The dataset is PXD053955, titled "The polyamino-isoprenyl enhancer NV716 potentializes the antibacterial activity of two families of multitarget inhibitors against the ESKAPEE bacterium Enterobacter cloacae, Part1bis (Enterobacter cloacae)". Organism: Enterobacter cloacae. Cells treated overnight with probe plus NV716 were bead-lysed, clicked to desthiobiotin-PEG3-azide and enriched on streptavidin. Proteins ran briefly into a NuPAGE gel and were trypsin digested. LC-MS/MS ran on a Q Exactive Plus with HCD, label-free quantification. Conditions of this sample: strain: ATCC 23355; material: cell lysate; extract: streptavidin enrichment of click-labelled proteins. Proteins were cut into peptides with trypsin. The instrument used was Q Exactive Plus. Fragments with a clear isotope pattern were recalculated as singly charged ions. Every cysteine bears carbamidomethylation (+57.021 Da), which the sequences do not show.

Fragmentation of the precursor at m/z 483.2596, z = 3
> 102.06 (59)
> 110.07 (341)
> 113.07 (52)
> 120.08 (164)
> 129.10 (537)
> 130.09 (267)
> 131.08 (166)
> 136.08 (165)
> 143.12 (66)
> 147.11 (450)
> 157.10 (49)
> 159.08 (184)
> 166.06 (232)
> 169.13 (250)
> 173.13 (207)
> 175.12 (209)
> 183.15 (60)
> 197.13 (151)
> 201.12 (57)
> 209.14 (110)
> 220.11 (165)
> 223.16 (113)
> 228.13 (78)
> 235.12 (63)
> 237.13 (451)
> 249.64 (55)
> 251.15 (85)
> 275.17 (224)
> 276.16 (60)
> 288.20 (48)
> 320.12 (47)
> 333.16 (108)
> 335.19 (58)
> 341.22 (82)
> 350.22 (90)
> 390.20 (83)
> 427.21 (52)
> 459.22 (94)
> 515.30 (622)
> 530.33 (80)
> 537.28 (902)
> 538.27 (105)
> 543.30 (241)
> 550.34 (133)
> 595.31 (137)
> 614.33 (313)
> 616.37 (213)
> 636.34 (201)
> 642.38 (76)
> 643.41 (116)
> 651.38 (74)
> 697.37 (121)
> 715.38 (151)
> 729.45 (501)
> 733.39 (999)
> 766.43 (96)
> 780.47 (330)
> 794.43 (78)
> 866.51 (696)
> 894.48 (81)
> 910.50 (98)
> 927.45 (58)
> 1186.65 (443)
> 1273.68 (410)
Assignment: KGM[Oxidation]PIATPVFDGAK (confident)
Molecular formula: C65H106N16O19S
Mass error: +2.0 ppm
Share of listed intensity explained: 39%
Bond coverage: 8 of 13
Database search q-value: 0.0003
Observed mass: 1446.757 Da
Order taken from the database: K1-M3, P4-I5, V9-F10, G12-A13
Labelled peaks:
- immonium F, 120.08
- y1-H2O, 129.10
- y1-NH3, 130.09
- y1, 147.11
- y2-NH3, 201.12
- y3, 275.17
- int. FDG, 320.12
- b3, 333.16
- y4, 390.20
- int. PVFD, 459.22
- a5, 515.30
- b5, 543.30
- b6-CH4SO, 550.34
- b6, 614.33
- y6, 636.34
- b7-CH4SO, 651.38
- b7-H2O, 697.37
- b7, 715.38
- y7, 733.39
- b8-H2O, 794.43
- b9-NH3, 894.48